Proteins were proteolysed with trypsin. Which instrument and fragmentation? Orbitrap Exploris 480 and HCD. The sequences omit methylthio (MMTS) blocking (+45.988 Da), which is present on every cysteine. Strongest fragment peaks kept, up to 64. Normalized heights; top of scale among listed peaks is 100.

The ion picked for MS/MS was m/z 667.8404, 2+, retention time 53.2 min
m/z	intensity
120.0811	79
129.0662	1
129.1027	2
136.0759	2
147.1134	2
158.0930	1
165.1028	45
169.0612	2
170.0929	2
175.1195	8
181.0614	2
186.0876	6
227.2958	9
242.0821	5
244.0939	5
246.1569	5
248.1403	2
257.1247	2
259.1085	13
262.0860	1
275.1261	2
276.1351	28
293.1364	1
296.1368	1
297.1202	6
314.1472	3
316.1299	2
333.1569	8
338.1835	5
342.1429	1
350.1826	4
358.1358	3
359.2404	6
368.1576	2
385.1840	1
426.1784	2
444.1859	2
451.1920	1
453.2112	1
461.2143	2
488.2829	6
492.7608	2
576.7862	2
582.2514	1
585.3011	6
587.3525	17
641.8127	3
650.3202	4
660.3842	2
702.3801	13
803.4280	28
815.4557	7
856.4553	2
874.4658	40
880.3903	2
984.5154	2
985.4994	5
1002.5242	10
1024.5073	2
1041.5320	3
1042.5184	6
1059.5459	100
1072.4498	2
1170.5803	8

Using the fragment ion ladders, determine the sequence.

Neutral mass 1333.666 Da (precursor m/z 667.8404, 2+).

y ladder, read from the C-terminal end, beginning with water plus a proton (19.018):
y1 175.1195: +156.1017 = R
y2 246.1569: +71.0374 = A
y3 359.2404: +113.0835 = L/I
y4 488.2829: +129.0425 = E
y5 587.3525: +99.0696 = V
y6 702.3801: +115.0276 = D
y7 803.4280: +101.0479 = T
y8 874.4658: +71.0378 = A
y9 1002.5242: +128.0584 = Q
y10 1059.5459: +57.0217 = G
Remainder from the last y ion to MH+: 275.13 = a gap (could be F + Q, or K + M(+15.99), in either order)

Here is the b series, read from the N-terminus and starting from a proton (1.007):
b2 276.1351: +275.1278 = a gap (could be F + Q, or K + M(+15.99), in either order)
b3 333.1569: +57.0218 = G
b4 461.2143: +128.0574 = Q

The steps fix <275.1278>GQATDVELAR, where a mass stands for residues that they leave open. Leu and Ile weigh the same, so both are written L.

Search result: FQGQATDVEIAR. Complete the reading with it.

275.1278: FQ, 275.127 by calculation
Calculated mass 1333.663 Da; observed 1333.666 Da.

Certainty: very strong
Marked peaks: imm F at 120.0811; y1-NH3 at 158.0930; y1 at 175.1195; internal-QG at 186.0876; y2 at 246.1569; a2 at 248.1403; internal-GQA at 257.1247; b2-NH3 at 259.1085; b2 at 276.1351; internal-QGQ at 314.1472; b3-NH3 at 316.1299; b3 at 333.1569; y3 at 359.2404; internal-QGQA at 385.1840; b4-NH3 at 444.1859; b4 at 461.2143; y4 at 488.2829; y9-H2O(2+) at 492.7608; y11-H2O(2+) at 585.3011; y5 at 587.3525; y6 at 702.3801; y7 at 803.4280; y8-H2O at 856.4553; y8 at 874.4658; y9-H2O at 984.5154; y9-NH3 at 985.4994; y9 at 1002.5242; y10-H2O at 1041.5320; y10-NH3 at 1042.5184; y10 at 1059.5459; y11-NH3 at 1170.5803